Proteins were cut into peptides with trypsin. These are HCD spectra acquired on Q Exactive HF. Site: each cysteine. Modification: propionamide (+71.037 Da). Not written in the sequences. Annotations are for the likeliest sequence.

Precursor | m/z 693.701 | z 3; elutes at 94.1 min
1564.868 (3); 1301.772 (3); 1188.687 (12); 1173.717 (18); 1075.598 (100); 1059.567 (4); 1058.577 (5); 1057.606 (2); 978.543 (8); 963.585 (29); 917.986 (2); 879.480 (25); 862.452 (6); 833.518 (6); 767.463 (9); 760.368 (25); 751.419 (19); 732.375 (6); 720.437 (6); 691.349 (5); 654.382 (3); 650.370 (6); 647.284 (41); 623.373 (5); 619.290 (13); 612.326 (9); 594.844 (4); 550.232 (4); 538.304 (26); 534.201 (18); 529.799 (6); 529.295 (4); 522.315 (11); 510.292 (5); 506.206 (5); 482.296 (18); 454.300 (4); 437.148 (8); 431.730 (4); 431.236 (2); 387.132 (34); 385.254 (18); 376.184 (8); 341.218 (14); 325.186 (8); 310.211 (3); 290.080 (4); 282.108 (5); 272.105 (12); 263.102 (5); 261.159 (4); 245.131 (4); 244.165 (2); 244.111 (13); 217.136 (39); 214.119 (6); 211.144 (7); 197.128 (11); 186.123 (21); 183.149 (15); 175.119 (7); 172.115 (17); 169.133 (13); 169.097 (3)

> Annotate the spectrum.
mz,ion
175.12,y1
385.25,y3
522.32,y4
650.37,y5
751.42,y6
879.48,y7
978.54,y8
1075.60,y9
538.30,y9 2+
1188.69,y10
594.84,y10 2+
1301.77,y11
917.99,y15 2+
612.33,y15 3+
245.13,b2
862.45,y7-NH3
431.24,y7-H2O 2+
431.73,y7-NH3 2+
1058.58,y9-NH3
529.30,y9-H2O 2+
217.14,a2
169.13,int. PV-CO
183.15,int. IP-CO
197.13,int. PV
211.14,int. IP
244.11,int. PC-CO
261.16,int. FL
263.10,int. DF
272.11,int. PC
290.08,int. CD
310.21,int. IPV
325.19,int. PVQ
376.18,int. DFL
387.13,int. PCD
437.15,int. CDF
534.20,int. PCDF
550.23,int. CDFL
647.28,int. PCDFL
691.35,int. PVQTQH
760.37,int. PCDFLI

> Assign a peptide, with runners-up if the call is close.
1) MIPCDFLIPVQTQHPIR, 0.99
Probable second peptide in the scan: NVPLPVIAELPPK (2+, m/z 693.92): b2 214.12, y2 244.17, y3 341.22, y4 454.30, y6 654.38, y7 767.46, y9 963.59, y11 1173.72